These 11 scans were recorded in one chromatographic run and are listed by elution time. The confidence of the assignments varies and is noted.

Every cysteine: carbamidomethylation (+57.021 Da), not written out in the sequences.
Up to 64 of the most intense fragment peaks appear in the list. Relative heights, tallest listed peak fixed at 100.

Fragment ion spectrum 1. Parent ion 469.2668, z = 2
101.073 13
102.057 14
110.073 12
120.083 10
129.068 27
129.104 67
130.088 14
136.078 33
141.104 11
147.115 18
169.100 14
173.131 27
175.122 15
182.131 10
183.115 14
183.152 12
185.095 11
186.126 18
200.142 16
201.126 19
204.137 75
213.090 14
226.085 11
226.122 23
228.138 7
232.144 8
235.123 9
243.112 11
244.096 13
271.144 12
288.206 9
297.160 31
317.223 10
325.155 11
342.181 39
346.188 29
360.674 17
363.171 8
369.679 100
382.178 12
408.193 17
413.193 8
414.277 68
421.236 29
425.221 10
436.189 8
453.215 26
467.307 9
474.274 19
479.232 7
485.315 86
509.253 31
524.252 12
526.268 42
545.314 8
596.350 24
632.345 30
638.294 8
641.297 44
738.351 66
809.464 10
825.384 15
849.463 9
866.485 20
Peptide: AGNVQ[Ammonia-loss]APIGK
ID confidence: 70%
Also possible: AGN[Ammonia-loss]VQAPIGK, probability 5%
The doubt is over which residue is modified.
Peak labels, taking the likeliest candidate: a2 at 101.073, b2 at 129.068, y1-H2O at 129.104, y1-NH3 at 130.088, y1 at 147.115, y2-H2O at 186.126, y2 at 204.137, b3-NH3 at 226.085, b3 at 243.112, internal GNV at 271.144, y3 at 317.223, b4-NH3 at 325.155, b4 at 342.181, internal GNVQ[Ammonia-loss] at 382.178, y4 at 414.277, a5 at 425.221, b5-NH3 at 436.189, b5 at 453.215, y5 at 485.315, b6 at 524.252, y6 at 596.350, y8 at 809.464, y9-NH3 at 849.463, y9 at 866.485

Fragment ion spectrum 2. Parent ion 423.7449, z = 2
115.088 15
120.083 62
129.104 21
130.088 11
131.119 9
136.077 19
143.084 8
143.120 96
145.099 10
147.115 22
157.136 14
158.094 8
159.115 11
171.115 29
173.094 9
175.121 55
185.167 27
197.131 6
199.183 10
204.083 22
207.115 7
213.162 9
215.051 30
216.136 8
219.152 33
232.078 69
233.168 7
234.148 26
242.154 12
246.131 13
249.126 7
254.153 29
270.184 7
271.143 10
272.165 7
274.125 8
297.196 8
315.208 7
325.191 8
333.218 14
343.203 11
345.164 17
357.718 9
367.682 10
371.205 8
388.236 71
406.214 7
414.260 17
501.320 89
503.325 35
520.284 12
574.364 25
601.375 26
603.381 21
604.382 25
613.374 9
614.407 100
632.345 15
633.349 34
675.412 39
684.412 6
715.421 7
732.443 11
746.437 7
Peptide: ACLIGGVR at M+1
ID confidence: 95%
Peak labels: y1-NH3 at 158.094, y1 at 175.121, a2 at 204.083, b2 at 232.078, b3 at 345.164, y4-NH3 at 371.205, y4 at 388.236, y5 at 501.320, y6 at 614.407

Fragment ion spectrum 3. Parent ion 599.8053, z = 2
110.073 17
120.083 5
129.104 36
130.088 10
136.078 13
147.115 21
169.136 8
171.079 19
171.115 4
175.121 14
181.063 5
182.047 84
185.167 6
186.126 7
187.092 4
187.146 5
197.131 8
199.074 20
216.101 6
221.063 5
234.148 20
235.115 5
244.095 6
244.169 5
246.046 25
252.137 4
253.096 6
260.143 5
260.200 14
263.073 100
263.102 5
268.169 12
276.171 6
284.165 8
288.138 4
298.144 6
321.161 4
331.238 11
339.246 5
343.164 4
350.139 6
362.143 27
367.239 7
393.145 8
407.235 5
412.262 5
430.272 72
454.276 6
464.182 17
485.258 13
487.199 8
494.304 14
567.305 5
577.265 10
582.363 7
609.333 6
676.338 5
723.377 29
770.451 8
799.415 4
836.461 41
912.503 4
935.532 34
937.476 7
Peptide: DM[Oxidation]VINDYAIK at M+1
ID confidence: 99%
Peak labels: y1-H2O at 129.104, y1-NH3 at 130.088, immonium Y at 136.078, y1 at 147.115, b2-CH4SO at 199.074, y2 at 260.200, b2 at 263.073, b3-CH4SO at 298.144, y3 at 331.238, internal IND at 343.164, internal DYA at 350.139, b3 at 362.143, internal NDY at 393.145, internal NDYA at 464.182, y4 at 494.304, precursor-CH4SO²⁺ at 567.305, y5 at 609.333, y6 at 723.377, y7 at 836.461, y8 at 935.532

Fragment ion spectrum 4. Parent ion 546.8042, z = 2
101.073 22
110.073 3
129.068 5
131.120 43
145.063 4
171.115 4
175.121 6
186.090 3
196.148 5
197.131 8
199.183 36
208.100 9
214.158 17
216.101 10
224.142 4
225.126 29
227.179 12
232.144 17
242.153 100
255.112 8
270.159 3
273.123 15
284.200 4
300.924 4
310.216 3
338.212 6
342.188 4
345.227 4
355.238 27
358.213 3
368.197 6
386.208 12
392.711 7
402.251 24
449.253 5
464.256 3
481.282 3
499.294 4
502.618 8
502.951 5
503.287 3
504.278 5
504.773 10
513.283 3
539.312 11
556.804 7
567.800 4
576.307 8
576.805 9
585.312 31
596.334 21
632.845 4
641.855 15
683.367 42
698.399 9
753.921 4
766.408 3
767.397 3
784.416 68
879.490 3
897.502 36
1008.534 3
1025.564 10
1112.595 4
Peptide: unknown

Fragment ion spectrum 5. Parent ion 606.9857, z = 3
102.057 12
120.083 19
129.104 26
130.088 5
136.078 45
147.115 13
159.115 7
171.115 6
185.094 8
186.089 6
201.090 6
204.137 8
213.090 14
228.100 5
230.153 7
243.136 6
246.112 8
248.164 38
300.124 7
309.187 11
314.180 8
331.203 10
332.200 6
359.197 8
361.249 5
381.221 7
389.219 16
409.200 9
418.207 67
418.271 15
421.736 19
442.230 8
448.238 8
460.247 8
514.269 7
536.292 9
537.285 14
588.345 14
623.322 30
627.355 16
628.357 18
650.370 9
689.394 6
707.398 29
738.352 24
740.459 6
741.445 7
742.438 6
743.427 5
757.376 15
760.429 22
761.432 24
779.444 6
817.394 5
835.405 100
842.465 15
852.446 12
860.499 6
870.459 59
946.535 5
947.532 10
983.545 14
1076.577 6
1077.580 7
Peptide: LGGHTALGYLPDSFGQGK at M+1
ID confidence: 99%
Peak labels: immonium F at 120.083, y1-H2O at 129.104, y1-NH3 at 130.088, immonium Y at 136.078, y1 at 147.115, b2 at 171.115, internal PD-CO at 185.094, internal GQ at 186.089, y2 at 204.137, internal PD at 213.090, internal PDS at 300.124, y3 at 332.200, y4 at 389.219, y8-H2O²⁺ at 409.200, y8²⁺ at 418.207, b5-H2O at 448.238, y5 at 536.292, b6 at 537.285, y6 at 623.322, b7 at 650.370, b8 at 707.398, y7 at 738.352, y8-H2O at 817.394, y8 at 835.405, a9 at 842.465, b9-H2O at 852.446, b9 at 870.459, b10 at 983.545

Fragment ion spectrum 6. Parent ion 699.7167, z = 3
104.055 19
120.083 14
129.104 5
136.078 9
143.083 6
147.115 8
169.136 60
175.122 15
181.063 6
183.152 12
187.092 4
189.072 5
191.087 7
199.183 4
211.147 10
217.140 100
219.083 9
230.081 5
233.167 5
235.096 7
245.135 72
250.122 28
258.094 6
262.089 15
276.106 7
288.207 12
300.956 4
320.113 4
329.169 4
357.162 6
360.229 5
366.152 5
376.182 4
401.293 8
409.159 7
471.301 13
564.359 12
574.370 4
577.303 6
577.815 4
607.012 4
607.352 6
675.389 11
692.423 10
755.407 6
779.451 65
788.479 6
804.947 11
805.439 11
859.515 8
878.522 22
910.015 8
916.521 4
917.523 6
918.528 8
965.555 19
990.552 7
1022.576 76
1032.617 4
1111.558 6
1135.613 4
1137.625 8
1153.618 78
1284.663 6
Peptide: NYPIVATIIHANAEEEALK at M+1
ID confidence: 60%
Peak labels: y1-H2O at 129.104, immonium Y at 136.078, y1 at 147.115, a2 at 250.122, b3-H2O at 357.162, y17³⁺ at 607.012, y17³⁺ isotope at 607.352, y14²⁺ at 755.407, y15²⁺ at 804.947, y17²⁺ at 910.015, y10 at 1111.558

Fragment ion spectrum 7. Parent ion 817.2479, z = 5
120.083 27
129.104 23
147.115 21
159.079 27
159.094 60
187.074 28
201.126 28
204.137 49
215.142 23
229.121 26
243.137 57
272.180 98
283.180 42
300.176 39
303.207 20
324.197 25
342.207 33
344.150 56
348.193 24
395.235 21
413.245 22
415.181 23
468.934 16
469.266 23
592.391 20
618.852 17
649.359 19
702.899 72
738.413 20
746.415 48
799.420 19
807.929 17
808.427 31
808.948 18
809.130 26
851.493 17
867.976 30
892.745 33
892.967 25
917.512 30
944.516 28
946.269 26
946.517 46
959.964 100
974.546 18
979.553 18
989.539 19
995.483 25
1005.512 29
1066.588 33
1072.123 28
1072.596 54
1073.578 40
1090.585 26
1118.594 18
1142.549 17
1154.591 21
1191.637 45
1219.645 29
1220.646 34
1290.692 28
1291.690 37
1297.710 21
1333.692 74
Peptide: N[Deamidated]AIDVGSRPWGESVWPGKPVLVGSVSPAGISGALANHQIR at M+2
ID confidence: 90%
Peak labels: a2 at 159.079, immonium W at 159.094, b2 at 187.074, internal PGK at 283.180, y14³⁺ at 468.934, y14³⁺ isotope at 469.266, internal PGKPVL at 592.391, y12²⁺ at 618.852, y14²⁺ at 702.899, y6 at 738.413, y15²⁺ at 746.415, y25³⁺ at 809.130, y7 at 851.493, y18²⁺ at 867.976, y19²⁺ at 917.512, y9 at 979.553, y10 at 1066.588, y22²⁺ at 1072.123, y13-NH3 at 1290.692, y13-NH3 isotope at 1291.690

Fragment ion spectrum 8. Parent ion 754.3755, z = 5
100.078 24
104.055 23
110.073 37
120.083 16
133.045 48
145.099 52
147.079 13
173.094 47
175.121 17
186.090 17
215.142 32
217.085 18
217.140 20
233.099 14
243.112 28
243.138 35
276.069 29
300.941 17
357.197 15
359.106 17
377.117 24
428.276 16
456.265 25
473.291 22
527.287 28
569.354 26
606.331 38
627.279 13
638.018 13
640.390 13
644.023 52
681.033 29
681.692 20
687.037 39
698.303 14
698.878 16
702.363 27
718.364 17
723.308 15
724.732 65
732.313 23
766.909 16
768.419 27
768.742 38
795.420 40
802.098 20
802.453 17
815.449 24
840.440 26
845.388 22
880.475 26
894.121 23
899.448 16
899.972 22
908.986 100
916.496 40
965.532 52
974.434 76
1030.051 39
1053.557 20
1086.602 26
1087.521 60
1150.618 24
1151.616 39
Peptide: ATSTEHAFELCDTMLELGGLGHSAAIHTLNDNLAR at M+2
ID confidence: 99%
Peak labels: immonium M at 104.055, immonium H at 110.073, immonium F at 120.083, immonium C(cam) at 133.045, a2 at 145.099, b2 at 173.094, y1 at 175.121, internal TL at 215.142, internal DT at 217.085, internal TM at 233.099, internal EL at 243.138, internal CD at 276.069, internal CDT-H2O at 359.106, internal CDT at 377.117, y4-NH3 at 456.265, y4 at 473.291, y9²⁺ at 527.287, y18³⁺ at 606.331, b6 at 627.279, y19³⁺ at 644.023, y20³⁺ at 687.037, y6 at 702.363, b13-H2O²⁺ at 723.308, y21³⁺ at 724.732, b13²⁺ at 732.313, y14²⁺ at 766.909, y22³⁺ at 768.419, y15²⁺ at 795.420, y23³⁺ at 802.098, y7 at 815.449, y24³⁺ at 840.440, b8 at 845.388, y17²⁺ at 880.475, y18-H2O²⁺ at 899.972, y18²⁺ at 908.986, y8 at 916.496, y19²⁺ at 965.532, b9 at 974.434, y20²⁺ at 1030.051, y9 at 1053.557, y21²⁺ at 1086.602, b10 at 1087.521

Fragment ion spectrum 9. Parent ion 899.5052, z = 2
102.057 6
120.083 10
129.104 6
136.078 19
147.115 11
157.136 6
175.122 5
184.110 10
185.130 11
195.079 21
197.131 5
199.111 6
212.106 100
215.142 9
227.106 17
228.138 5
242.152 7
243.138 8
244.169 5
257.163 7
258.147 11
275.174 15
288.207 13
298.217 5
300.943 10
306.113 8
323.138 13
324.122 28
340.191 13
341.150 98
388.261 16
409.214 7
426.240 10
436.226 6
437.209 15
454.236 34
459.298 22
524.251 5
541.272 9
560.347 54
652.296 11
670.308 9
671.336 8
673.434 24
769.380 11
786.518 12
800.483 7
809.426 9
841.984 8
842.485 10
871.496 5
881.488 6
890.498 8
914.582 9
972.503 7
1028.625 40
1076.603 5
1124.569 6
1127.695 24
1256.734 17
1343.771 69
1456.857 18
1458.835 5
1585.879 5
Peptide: NPEISEVNQLITALQK at M+1
ID confidence: 99%
Peak labels: immonium E at 102.057, y1-H2O at 129.104, y1 at 147.115, internal AL-CO at 157.136, a2 at 184.110, internal AL at 185.130, b2-NH3 at 195.079, internal IT-H2O at 197.131, internal PE-CO at 199.111, b2 at 212.106, internal IT at 215.142, internal PE at 227.106, internal QL at 242.152, internal EI at 243.138, y2-H2O at 257.163, y2-NH3 at 258.147, y2 at 275.174, b3-H2O at 323.138, b3-NH3 at 324.122, internal PEI at 340.191, b3 at 341.150, y3 at 388.261, a4 at 426.240, b4-H2O at 436.226, b4-NH3 at 437.209, b4 at 454.236, y4 at 459.298, b5 at 541.272, y5 at 560.347, b6-H2O at 652.296, b6 at 670.308, y6 at 673.434, b7 at 769.380, y7 at 786.518, y15²⁺ at 841.984, y15²⁺ isotope at 842.485, precursor-NH3²⁺ at 890.498, y8 at 914.582, y9 at 1028.625, b10 at 1124.569, y10 at 1127.695, y11 at 1256.734, y12 at 1343.771, y13 at 1456.857

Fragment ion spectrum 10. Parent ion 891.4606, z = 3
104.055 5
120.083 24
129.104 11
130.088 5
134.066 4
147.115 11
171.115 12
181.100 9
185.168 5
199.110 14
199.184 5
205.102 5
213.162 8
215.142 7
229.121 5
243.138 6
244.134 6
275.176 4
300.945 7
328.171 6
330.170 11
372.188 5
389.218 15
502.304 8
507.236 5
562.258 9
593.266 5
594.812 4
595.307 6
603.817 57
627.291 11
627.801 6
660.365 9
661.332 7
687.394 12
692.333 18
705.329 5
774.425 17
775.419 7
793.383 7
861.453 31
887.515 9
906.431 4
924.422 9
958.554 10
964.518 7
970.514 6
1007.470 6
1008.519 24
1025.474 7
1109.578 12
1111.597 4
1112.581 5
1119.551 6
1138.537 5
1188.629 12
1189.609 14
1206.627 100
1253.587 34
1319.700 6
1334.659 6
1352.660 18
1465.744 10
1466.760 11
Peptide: DKSDFVTMTLDVLPTFSSGQLNQK at M+1
ID confidence: 99%
Peak labels: immonium M at 104.055, immonium F at 120.083, y1-H2O at 129.104, y1-NH3 at 130.088, y1 at 147.115, internal PT-CO at 171.115, internal PT-H2O at 181.100, internal VL-CO at 185.168, internal PT at 199.110, internal VL at 213.162, internal TL at 215.142, internal LD at 229.121, b2 at 244.134, y2 at 275.176, internal TLD at 330.170, y3-NH3 at 372.188, y3 at 389.218, y4 at 502.304, b5 at 593.266, y11-H2O²⁺ at 594.812, y11-NH3²⁺ at 595.307, y11²⁺ at 603.817, b11²⁺ at 627.291, y12²⁺ at 660.365, y6 at 687.394, b6 at 692.333, y7 at 774.425, b7 at 793.383, y8 at 861.453, b8 at 924.422, b9-H2O at 1007.470, y9 at 1008.519, b9 at 1025.474, y10 at 1109.578, y11-H2O at 1188.629, y11-NH3 at 1189.609, y11 at 1206.627, b11 at 1253.587, y12 at 1319.700, b12-H2O at 1334.659, b12 at 1352.660, b13 at 1465.744, b13 isotope at 1466.760

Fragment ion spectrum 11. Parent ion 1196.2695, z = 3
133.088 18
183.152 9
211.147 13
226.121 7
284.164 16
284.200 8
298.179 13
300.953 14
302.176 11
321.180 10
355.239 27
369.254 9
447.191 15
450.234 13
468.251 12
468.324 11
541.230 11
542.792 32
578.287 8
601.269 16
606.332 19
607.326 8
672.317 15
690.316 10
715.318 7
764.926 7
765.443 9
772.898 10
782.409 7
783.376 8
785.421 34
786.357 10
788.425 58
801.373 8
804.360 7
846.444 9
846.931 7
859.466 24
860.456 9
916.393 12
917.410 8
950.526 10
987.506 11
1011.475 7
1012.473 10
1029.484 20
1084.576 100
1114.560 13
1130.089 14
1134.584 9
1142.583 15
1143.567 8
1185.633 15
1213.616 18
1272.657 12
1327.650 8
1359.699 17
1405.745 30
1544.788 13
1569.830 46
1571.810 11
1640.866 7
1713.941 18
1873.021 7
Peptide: EVNSELEDLLANPFSDATAPLSSTPQAPLQESSK at M+1
ID confidence: 98%
Peak labels: internal PL-CO at 183.152, internal PL at 211.147, internal PQ at 226.121, internal PLS at 298.179, y3 at 321.180, internal PFSD at 447.191, internal PLQE at 468.251, b5-H2O at 541.230, y10²⁺ at 542.792, y5 at 578.287, b6 at 672.317, y15²⁺ at 785.421, y7 at 788.425, b7 at 801.373, y8 at 859.466, b8 at 916.393, y9 at 987.506, b9-H2O at 1011.475, b9-NH3 at 1012.473, b9 at 1029.484, y10 at 1084.576, y22²⁺ at 1130.089, b10 at 1142.583, y11 at 1185.633, b11 at 1213.616, y12 at 1272.657, b12 at 1327.650, y13 at 1359.699, y15 at 1569.830, y16 at 1640.866

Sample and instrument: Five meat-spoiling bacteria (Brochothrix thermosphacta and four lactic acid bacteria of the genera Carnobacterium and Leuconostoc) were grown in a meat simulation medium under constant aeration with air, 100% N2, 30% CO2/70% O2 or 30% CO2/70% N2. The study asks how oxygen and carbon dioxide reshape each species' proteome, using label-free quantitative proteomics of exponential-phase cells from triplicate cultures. The sample: material: bacterial cells; medium: meat simulation medium; time: exponential growth phase. Protein digestion was performed with trypsin. Acquired on Q Exactive HF-X with HCD.